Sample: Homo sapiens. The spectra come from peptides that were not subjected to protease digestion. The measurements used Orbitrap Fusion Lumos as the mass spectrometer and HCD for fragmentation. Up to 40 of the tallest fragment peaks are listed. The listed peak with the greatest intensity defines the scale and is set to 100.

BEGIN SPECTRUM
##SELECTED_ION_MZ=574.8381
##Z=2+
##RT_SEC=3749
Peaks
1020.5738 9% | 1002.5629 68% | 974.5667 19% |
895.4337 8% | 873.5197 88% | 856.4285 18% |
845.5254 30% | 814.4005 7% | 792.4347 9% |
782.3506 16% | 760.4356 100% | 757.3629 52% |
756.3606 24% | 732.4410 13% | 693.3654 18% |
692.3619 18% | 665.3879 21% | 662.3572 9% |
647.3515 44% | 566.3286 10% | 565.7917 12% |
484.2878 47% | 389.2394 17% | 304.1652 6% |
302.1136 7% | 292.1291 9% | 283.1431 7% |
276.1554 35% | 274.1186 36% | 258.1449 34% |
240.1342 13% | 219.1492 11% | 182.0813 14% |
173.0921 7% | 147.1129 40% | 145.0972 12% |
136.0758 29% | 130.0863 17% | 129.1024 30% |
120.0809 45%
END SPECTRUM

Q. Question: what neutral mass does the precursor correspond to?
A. The value is 1147.662 Da, the product of (m/z − 1.00728) and 2.

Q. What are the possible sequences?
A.
  RIVDYLLEK - 99%

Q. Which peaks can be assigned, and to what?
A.
147.1129 y1
276.1554 y2
389.2394 y3
665.3879 y5
484.2878 b4
647.3515 b5
760.4356 b6
873.5197 b7
1002.5629 b8
129.1024 y1-H2O
130.0863 y1-NH3
258.1449 y2-H2O
732.4410 a6
845.5254 a7
974.5667 a8
566.3286 prec-NH3^2+
136.0758 imm(Y)

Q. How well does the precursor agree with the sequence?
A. The error is +1.3 ppm relative to the theoretical m/z of 574.8373.

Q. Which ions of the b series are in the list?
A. b4, b5, b6, b7 and b8.

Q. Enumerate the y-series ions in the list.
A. y1, y2, y3 and y5.

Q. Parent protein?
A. Unconventional myosin-X (MYO10, Q9HD67), residues 239 to 247.